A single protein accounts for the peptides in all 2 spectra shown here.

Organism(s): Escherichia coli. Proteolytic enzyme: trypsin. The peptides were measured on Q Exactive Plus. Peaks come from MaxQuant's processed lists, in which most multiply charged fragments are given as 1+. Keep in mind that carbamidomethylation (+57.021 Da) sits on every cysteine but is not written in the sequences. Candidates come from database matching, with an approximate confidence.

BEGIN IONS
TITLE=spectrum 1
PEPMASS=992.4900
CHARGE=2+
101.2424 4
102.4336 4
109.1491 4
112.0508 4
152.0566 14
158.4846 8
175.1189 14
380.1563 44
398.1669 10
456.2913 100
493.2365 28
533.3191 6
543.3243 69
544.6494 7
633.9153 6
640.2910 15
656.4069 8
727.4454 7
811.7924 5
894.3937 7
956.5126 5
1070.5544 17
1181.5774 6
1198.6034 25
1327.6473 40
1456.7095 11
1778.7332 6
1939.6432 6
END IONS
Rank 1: QQASLEEQNNDALSPAIR (prob. 99%)
Fragment ions:
y1: 175.1189
b4-NH3: 398.1669
y4: 456.2913
y5: 543.3243
b6-NH3: 640.2910
y6: 656.4069
y7: 727.4454
y9: 956.5126
y10: 1070.5544
y11-NH3: 1181.5774
y11: 1198.6034
y12: 1327.6473
y13: 1456.7095

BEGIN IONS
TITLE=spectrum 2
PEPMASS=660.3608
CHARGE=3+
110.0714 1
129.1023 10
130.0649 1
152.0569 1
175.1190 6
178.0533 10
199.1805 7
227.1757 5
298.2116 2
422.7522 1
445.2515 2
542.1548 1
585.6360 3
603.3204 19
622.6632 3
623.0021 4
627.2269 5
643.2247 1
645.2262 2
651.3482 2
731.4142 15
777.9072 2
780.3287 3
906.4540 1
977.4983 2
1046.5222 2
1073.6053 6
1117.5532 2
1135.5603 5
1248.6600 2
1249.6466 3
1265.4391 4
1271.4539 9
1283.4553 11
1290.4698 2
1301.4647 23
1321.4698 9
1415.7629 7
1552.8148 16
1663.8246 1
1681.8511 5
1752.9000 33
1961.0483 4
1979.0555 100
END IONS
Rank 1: LLAEHNLDASAIKGTGVGGR (prob. 99%)
Fragment ions:
immonium H: 110.0714
y1: 175.1190
a2: 199.1805
b2: 227.1757
b3: 298.2116
y9++: 422.7522
y5: 445.2515
y7: 603.3204
y19+++: 622.6632
y19+++ isotope: 623.0021
y8: 731.4142
b9: 977.4983
b10-H2O: 1046.5222
y12: 1073.6053
b11-H2O: 1117.5532
b11: 1135.5603
b12: 1248.6600
y15: 1415.7629
y16: 1552.8148
y17: 1681.8511
y18: 1752.9000
prec: 1979.0555

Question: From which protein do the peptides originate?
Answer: Dihydrolipoyllysine-residue succinyltransferase component of 2-oxoglutarate dehydrogenase complex (sucB, P0AFG7).

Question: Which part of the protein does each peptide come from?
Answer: QQASLEEQNNDALSPAIR (102-119), LLAEHNLDASAIKGTGVGGR (121-140).

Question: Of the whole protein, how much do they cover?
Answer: 9% coverage, from 38 of 405 residues.